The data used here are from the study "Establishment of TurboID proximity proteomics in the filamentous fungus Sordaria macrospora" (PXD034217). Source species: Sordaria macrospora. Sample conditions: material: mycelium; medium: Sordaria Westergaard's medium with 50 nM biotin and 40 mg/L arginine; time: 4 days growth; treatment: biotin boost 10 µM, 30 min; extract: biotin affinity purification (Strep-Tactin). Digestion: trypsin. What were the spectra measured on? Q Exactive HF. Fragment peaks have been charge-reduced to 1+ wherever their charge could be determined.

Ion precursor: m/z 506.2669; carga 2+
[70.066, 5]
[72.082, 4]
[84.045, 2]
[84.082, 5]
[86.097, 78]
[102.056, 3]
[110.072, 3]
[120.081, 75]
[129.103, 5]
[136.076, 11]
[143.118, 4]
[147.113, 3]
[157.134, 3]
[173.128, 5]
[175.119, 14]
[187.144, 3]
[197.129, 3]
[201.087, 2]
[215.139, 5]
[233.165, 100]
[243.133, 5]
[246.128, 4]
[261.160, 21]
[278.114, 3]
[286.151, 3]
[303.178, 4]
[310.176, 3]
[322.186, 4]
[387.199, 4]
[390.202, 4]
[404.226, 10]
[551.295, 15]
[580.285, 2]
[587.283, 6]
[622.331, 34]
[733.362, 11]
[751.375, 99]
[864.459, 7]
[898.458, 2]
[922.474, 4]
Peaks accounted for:
175.119 → y1
303.178 → y2
404.226 → y3
551.295 → y4
622.331 → y5
751.375 → y6
864.459 → y7
261.160 → b2
390.202 → b3
286.151 → y2-NH3
387.199 → y3-NH3
733.362 → y6-H2O
233.165 → a2
201.087 → EA internal
215.139 → IE-CO internal
243.133 → IE internal
84.045 → imm. E-H2O
86.097 → imm. L/I
102.056 → imm. E
120.081 → imm. F
Call: FIEAFTQR, probability 0.99
Mods: none; Elemental formula: C47H70N12O13; Precursor error: +0.7 ppm; Matched intensity: 86%; Bond coverage: 7 of 7; Protein match: aldehyde dehydrogenase (NAD(+)) (SMACR_03900, A0A8S8ZNS5); Protein positions: 307-314